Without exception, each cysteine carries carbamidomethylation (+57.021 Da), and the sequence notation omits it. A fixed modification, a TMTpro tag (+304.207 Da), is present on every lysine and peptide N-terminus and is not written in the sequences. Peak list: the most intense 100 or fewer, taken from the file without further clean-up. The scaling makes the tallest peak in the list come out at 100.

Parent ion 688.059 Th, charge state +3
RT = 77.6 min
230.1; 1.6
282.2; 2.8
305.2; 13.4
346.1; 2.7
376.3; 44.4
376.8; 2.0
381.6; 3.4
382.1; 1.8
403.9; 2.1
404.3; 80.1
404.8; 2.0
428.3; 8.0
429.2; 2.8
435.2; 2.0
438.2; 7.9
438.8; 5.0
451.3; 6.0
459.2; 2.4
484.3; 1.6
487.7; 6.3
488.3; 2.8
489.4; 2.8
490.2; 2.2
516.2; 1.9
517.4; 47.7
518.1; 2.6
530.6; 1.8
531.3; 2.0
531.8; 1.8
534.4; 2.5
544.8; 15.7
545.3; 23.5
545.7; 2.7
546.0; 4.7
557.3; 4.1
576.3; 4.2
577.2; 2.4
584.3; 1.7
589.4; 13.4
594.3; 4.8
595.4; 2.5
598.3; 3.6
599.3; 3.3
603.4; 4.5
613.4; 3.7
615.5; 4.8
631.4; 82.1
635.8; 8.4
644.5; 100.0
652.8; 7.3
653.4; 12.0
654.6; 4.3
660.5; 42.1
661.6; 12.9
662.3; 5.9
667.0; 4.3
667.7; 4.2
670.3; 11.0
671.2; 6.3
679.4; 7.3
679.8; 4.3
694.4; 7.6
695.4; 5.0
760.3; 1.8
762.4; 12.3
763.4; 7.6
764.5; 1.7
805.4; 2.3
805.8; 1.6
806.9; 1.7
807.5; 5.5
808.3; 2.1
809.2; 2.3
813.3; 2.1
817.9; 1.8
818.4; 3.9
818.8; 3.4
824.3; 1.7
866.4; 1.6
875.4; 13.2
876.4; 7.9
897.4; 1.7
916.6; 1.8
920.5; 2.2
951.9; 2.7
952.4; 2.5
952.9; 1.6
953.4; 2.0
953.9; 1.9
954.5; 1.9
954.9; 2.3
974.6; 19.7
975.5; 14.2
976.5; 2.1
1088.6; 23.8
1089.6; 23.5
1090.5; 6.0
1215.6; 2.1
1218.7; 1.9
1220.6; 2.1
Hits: {"DSSPALVPALLHEPVGR": "99%"}
Modifications: only the fixed ones
Elemental formula: C86[13C]7H153N23[15N]2O27
Bond coverage: 8 of 16
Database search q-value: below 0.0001
Species: Streptomyces formicae
Residues the ladder does not order: D1-A5, P8-A9, P14-R17
Labelled peaks: 404.3 (y7++); 428.3 (y4); 429.2 (y4 13C); 545.3 (y10++); 557.3 (y5); 576.3 (b3-H2O); 694.4 (y6); 762.4 (b5); 763.4 (b5 13C); 807.5 (y7); 808.3 (y7 13C); 875.4 (b6); 876.4 (b6 13C); 920.5 (y8); 974.6 (b7); 975.5 (b7 13C); 1088.6 (y10)

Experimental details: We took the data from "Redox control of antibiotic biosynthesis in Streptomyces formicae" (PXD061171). This sample is of Streptomyces formicae origin. Experimental condition: material: whole-cell biomass; medium: SFM agar; time: 5 days growth. The peptides come from proteins digested with trypsin. Mass spectrometer: Orbitrap Eclipse. Fragmentation method: CID. Fragment masses are of low resolution, good to about 0.5 m/z.